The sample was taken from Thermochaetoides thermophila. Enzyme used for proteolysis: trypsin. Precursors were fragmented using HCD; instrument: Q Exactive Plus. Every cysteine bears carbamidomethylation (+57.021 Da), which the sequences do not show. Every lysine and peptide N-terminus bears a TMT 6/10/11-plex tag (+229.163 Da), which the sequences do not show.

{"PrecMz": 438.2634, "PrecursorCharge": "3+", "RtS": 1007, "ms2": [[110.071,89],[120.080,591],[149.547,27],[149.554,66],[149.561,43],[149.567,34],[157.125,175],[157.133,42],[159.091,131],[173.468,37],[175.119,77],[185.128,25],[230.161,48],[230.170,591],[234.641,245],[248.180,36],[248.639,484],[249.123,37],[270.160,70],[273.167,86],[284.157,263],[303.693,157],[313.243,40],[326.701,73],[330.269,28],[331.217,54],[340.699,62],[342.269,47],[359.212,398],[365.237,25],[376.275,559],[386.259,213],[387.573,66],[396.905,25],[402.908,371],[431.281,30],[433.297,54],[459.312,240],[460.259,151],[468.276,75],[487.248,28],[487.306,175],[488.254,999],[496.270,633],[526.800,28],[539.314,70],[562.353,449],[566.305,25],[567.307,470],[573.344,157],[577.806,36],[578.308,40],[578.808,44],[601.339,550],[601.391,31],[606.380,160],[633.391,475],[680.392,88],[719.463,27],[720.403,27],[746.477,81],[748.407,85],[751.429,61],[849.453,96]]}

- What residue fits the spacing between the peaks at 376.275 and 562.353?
  The spacing comes out at 186.078. That corresponds to tryptophan (W), residue mass 186.079.

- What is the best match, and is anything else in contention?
  EHALAWK
Est. probability: 99%

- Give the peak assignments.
  y1+ 376.275 | y2+ 562.353 | y3+ 633.391 | y4+ 746.477 | b1+ 359.212 | b2+ 496.270 | b2++ 248.639 | b3+ 567.307 | b3++ 284.157 | b4+ 680.392 | b4++ 340.699 | b5+ 751.429 | y2-NH3++ 273.167 | a1+ 331.217 | a2+ 468.276 | a3+ 539.314 | internal AL-CO 157.133 | internal AL 185.128 | imm H 110.071 | imm W 159.091 | whole tag 230.170

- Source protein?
  Putative bifunctional purine biosynthetic protein (CTHT_0070180, G0SHI9, Chaetomium thermophilum), residues 14 to 20.

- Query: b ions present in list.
  b1, b2, b3, b4 and b5.

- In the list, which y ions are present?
  y1, y2, y3 and y4.

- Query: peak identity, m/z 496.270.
  m/z 496.270: b2+, the first 2 residues (EH), charge 1+.